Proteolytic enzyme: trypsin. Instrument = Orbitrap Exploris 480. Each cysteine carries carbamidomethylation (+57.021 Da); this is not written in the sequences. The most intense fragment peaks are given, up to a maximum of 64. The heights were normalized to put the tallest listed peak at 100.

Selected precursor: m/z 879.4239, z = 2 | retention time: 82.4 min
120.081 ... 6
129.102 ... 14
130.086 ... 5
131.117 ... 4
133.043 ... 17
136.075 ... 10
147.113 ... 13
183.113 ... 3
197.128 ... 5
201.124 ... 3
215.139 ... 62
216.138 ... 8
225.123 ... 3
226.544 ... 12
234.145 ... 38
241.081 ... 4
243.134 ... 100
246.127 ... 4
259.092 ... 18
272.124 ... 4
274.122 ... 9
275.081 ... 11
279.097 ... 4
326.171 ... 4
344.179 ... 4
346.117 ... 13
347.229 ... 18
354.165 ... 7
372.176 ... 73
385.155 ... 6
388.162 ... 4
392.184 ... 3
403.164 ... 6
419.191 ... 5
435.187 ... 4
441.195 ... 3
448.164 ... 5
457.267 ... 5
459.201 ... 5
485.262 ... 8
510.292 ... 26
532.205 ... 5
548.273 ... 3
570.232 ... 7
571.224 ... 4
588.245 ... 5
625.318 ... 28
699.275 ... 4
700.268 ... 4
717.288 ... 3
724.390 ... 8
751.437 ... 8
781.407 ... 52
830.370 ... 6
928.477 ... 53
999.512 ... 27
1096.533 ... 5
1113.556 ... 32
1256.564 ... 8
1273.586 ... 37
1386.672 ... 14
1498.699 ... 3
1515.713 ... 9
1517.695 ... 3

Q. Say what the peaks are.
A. [(243.134, "b2"), (372.176, "b3"), (215.139, "a2"), (928.477, "y8"), (781.407, "y7"), (234.145, "y2"), (1273.586, "y11"), (1113.556, "y10"), (625.318, "y5"), (999.512, "y9"), (510.292, "y4"), (347.229, "y3"), (259.092, "int EE"), (133.043, "Imm-C(cam)"), (1386.672, "y12"), (129.102, "y1-H2O"), (346.117, "int CNA"), (147.113, "y1"), (275.081, "int CN"), (136.075, "Imm-Y"), (1515.713, "y13"), (274.122, "int LC"), (724.390, "y6"), (485.262, "b4"), (1256.564, "y11-NH3"), (354.165, "b3-H2O"), (830.370, "b7"), (385.155, "int ELC-H2O"), (120.081, "Imm-F"), (403.164, "int ELC"), (419.191, "int FGVD"), (457.267, "a4"), (130.086, "y1-NH3"), (459.201, "int LCNA"), (1096.533, "y10-NH3"), (532.205, "int EELC"), (241.081, "int EE-H2O"), (279.097, "int DY"), (435.187, "int GVDY"), (272.124, "int GVD"), (388.162, "int LCN"), (246.127, "int LC-CO"), (344.179, "a3"), (225.123, "b2-H2O"), (548.273, "y10-H2O++"), (1498.699, "y13-NH3"), (183.113, "int LS-H2O"), (392.184, "int DYL"), (201.124, "int LS")]

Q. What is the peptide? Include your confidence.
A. IEELCNAFGVDYLSK
Posterior probability: 99%
Alternative assignments: n/a